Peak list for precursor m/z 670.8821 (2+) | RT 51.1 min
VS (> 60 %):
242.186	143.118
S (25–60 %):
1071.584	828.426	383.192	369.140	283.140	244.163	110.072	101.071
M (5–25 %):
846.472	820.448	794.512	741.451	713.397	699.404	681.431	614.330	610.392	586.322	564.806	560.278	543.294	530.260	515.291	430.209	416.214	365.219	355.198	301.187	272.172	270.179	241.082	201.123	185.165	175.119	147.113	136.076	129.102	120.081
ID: IVPGQFLAVD(cam)PK
Probability correct: 75%
Precursor neutral mass: 1339.750 Da
Ions assigned:
Q immonium: 101.071
F immonium: 120.081
y1-H2O: 129.102
y1: 147.113
a2: 185.165
y2: 244.163
int PGQ: 283.140
y3: 416.214
int PGQF: 430.209
int PGQFL: 543.294
y10 2+: 564.806
y5: 586.322
int PGQFLA: 614.330
y6: 699.404
y7: 846.472

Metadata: Source organism: Homo sapiens. Enzyme: trypsin. Mass spectrometer Q Exactive HF, fragmentation HCD.